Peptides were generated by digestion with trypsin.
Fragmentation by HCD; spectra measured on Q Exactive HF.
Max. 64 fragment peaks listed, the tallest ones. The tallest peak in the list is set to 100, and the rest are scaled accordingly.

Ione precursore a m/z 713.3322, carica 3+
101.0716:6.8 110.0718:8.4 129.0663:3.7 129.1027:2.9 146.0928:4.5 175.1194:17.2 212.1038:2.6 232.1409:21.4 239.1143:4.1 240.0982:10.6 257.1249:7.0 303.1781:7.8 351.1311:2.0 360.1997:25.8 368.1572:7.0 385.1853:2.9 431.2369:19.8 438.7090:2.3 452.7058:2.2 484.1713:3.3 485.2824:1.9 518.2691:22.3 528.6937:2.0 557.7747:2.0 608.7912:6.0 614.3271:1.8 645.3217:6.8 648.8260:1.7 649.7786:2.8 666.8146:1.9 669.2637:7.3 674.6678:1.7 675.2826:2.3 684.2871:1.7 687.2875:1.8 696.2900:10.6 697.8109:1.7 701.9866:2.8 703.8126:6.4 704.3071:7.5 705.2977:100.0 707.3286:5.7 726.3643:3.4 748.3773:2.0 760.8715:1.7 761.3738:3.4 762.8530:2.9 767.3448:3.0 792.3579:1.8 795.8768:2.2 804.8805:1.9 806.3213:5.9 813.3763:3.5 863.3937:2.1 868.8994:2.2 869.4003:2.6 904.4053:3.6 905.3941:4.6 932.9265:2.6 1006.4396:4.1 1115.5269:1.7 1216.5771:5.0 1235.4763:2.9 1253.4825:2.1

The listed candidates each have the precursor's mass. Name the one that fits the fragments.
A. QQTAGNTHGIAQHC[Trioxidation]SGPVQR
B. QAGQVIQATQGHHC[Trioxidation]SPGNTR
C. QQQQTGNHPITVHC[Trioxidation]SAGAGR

C, i.e. QQQQTGNHPITVHC[Trioxidation]SAGAGR. Series b and y, matched ions: 3 for A, 3 for B and 16 for C.

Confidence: highly likely
Marked peaks: y1 175.1194, y2 232.1409, y3 303.1781, y4 360.1997, y5 431.2369, y6 518.2691, y7 669.2637, y8 806.3213, y9 905.3941, y10 1006.4396, y12 1216.5771, y12²⁺ 608.7912, y15²⁺ 762.8530, y16²⁺ 813.3763, b2 257.1249, b3 385.1853, y17-NH3²⁺ 868.8994, y18-NH3²⁺ 932.9265, b2-H2O 239.1143, b2-NH3 240.0982, b3-NH3 368.1572, b7-H2O 767.3448, b8-H2O 904.4053, b8-H2O²⁺ 452.7058, b10-NH3 1115.5269, b10-H2O²⁺ 557.7747, b13-H2O²⁺ 726.3643, a1 101.0716, precursor-H2O³⁺ 707.3286, AG internal 129.0663, imm. H 110.0718, y17-NH3²⁺+i 869.4003